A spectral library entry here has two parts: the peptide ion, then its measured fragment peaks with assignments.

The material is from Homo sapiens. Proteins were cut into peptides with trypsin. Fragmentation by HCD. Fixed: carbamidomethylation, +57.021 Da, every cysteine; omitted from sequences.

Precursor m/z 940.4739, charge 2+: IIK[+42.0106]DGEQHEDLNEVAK
102.055 103 immonium E
110.072 418 immonium H
126.092 718 immonium K(ac)-NH3
129.103 868 y1-H2O+
130.087 227 y1-NH3+
136.076 197
138.055 201
143.118 249 immonium K(ac)
147.113 600 y1+
168.066 123
169.098 90
175.119 379
199.108 57
199.181 734 a2+
200.140 122 y2-H2O+
201.123 96 y2-NH3+
217.082 58
218.150 929 y2+
223.108 94
226.119 127
227.176 230 b2+
244.093 159 NE internal
244.202 57
267.109 100 HE internal
284.197 103 IK[+42.0106] internal
286.140 398 K[+42.0106]D internal
288.203 95
294.181 94
317.219 319 y3+
343.161 137 K[+42.0106]DG internal
376.187 144
397.282 438 b3+
398.240 104
399.224 108 IK[+42.0106]D internal
400.230 279
446.262 122 y4+
472.203 110 K[+42.0106]DGE internal
512.309 188 b4+
560.303 264 y5+
570.018 57
576.241 57
610.264 284
617.319 94
661.340 144
668.904 150
669.285 197
673.388 222 y6+
684.825 299 y12++
698.368 98 b6+
717.846 108 b12++
718.350 116 b12++ 13C
725.837 187
742.336 165 y13++
760.410 125
773.361 94 b13-H2O++
782.366 286 b13++
788.419 170 y7+
794.365 54
810.871 55
818.882 183 y14-NH3++
826.428 161 b7+
827.389 999 y14++
854.524 113
876.355 101
882.432 315
883.938 254 y15++
901.417 106
905.963 90
909.909 111
917.459 288 y8+
918.910 569
922.899 120
931.396 159
931.470 123 precursor-H2O++
931.881 364
931.974 153 precursor-H2O++ 13C
932.399 211
963.490 144 b8+
1052.427 111
1054.519 418 y9+
1092.530 119 b9+
1135.575 385
1165.547 106 y10-NH3+
1182.570 144 y10+
1189.555 100 b10-H2O+
1207.559 188 b10+
1233.581 129
1316.646 237
1321.636 102
1337.560 124
1368.644 341 y12+
1434.670 94
1438.609 96
1466.646 103 y13-NH3+
1483.671 298 y13+
1563.735 203 b13+
1602.761 56
1653.766 125 y14+
1662.811 164 b14+
1734.834 95
Chance of being right: 0.98